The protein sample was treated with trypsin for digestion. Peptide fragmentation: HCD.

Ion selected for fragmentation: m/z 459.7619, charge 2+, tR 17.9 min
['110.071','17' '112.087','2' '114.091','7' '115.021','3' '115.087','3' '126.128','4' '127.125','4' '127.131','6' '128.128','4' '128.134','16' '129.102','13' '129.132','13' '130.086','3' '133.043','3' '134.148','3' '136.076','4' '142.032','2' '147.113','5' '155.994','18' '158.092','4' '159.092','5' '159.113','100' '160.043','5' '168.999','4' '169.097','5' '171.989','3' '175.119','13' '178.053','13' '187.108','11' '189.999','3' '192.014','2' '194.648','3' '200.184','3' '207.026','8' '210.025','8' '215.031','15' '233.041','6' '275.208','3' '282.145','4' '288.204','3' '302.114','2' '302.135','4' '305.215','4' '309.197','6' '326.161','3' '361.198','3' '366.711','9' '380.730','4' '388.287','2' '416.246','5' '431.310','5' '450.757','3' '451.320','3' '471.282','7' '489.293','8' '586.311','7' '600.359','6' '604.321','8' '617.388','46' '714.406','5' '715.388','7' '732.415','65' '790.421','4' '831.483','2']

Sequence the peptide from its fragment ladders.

Converting the precursor at m/z 459.7619 (2+) to neutral mass gives 917.509 Da.

With water plus a proton (19.018) as the starting point, the y ladder from the C-terminus reads:
y1 147.113: +128.095 = K
y2 275.208: +128.095 = K
y3 431.310: +156.102 = R
y4 617.388: +186.078 = W
y5 732.415: +115.027 = D
y6 831.483: +99.068 = V
Remaining mass between the last y ion and MH+: 87.03 = S

b ions in order from the N-terminus, measured from a proton (1.007):
b2 187.108: +186.101 = possibly S + V
b3 302.135: +115.027 = D

For the matched peptide, SVDWRKK, the calculated mass is 917.508 Da.

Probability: 99%
Assignments: 159.113 = a(2), 732.415 = y(5), 617.388 = y(4), 129.102 = y(1)-H2O, 187.108 = b(2), 366.711 = y(5)(2+), 586.311 = internal DWRK, 715.388 = y(5)-NH3, 471.282 = internal WRK, 309.197 = y(4)(2+), 600.359 = y(4)-NH3, 169.097 = b(2)-H2O, 714.406 = y(5)-H2O, 416.246 = y(6)(2+), 147.113 = y(1), 159.092 = imm W, 431.310 = y(3), 302.135 = b(3), 130.086 = y(1)-NH3, 275.208 = y(2), 450.757 = p-H2O(2+), 302.114 = internal DW, 112.087 = imm R-NH3, 831.483 = y(6)